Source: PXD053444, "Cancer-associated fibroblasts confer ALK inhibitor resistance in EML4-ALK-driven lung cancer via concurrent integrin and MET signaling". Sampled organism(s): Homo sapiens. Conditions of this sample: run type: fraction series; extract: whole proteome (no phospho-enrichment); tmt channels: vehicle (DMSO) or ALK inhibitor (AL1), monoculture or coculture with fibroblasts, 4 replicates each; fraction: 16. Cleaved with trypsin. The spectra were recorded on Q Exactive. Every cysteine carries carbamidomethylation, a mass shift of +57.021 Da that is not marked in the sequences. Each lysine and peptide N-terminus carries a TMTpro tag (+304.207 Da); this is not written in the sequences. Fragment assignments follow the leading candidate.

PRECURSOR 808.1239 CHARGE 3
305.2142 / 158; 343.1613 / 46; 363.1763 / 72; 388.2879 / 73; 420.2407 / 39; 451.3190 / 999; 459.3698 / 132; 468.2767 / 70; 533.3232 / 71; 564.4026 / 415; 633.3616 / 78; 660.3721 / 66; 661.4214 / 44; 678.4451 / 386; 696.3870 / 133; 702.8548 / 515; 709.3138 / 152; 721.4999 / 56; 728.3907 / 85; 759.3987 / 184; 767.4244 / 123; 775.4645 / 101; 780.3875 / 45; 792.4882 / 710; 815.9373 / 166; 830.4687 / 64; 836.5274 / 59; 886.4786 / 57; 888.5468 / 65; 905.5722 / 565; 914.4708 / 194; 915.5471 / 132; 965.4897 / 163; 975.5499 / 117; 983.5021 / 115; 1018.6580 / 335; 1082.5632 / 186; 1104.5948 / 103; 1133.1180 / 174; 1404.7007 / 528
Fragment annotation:
451.3190	y(1)
564.4026	y(2)
678.4451	y(3)
792.4882	y(4)
905.5722	y(5)
1018.6580	y(6)
633.3616	b(3)
975.5499	b(6)
1104.5948	b(7)
1404.7007	b(10)
702.8548	b(10)++
759.3987	b(11)++
815.9373	b(12)++
661.4214	y(3)-NH3
775.4645	y(4)-NH3
888.5468	y(5)-NH3
830.4687	b(5)-NH3
343.1613	int. NDI
305.2142	cleaved tag
Peptide: GRDTLQEANDILNNLK [0.99]
Chemical formula: C91[13C]14H178N26[15N]4O34; Intensity explained: 72%; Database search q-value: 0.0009; Species: Homo sapiens